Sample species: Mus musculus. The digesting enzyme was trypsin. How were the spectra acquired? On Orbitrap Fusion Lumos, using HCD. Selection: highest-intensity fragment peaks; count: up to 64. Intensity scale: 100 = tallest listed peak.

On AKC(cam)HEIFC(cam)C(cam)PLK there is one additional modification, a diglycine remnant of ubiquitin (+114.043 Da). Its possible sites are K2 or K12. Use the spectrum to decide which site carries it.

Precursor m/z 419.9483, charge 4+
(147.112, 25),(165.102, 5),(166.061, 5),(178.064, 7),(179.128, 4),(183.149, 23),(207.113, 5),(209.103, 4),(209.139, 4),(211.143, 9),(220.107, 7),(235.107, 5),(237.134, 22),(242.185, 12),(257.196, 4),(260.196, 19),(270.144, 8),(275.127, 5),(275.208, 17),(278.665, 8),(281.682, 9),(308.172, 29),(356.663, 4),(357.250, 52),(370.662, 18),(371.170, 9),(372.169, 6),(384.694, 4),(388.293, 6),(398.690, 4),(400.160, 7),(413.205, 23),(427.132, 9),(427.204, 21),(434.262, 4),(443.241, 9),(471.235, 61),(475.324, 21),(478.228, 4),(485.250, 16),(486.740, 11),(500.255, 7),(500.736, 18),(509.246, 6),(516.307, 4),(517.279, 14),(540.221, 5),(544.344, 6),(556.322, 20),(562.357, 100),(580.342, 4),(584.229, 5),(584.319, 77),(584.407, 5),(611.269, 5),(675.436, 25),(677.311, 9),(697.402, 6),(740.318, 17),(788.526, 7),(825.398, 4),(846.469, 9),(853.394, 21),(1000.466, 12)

Ion(s) y1 at 147.112, y3 at 357.250 and b6^2 at 427.204: match for K2, no match for K12. K2 is the modified position, so the peptide reads AK(gg)C(cam)HEIFC(cam)C(cam)PLK.

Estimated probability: 99%
Ion assignments: 147.112 [y1] | 179.128 [y3^2] | 242.185 [y2-H2O] | 260.196 [y2] | 357.250 [y3] | 370.662 [b5^2] | 427.204 [b6^2] | 500.255 [y4-NH3] | 500.736 [b7^2] | 517.279 [y4] | 540.221 [internal C(cam)HEI] | 611.269 [b4] | 677.311 [y5] | 740.318 [b5] | 825.398 [a6] | 853.394 [b6] | 1000.466 [b7]
Further peaks fit a co-eluting peptide: VHAYIISSLKK (3+, m/z 420.25): 237.134 [b2] | 275.208 [y2] | 308.172 [b3] | 388.293 [y3] | 471.235 [b4] | 475.324 [y4] | 562.357 [y5] | 584.319 [b5] | 675.436 [y6] | 697.402 [b6] | 788.526 [y7]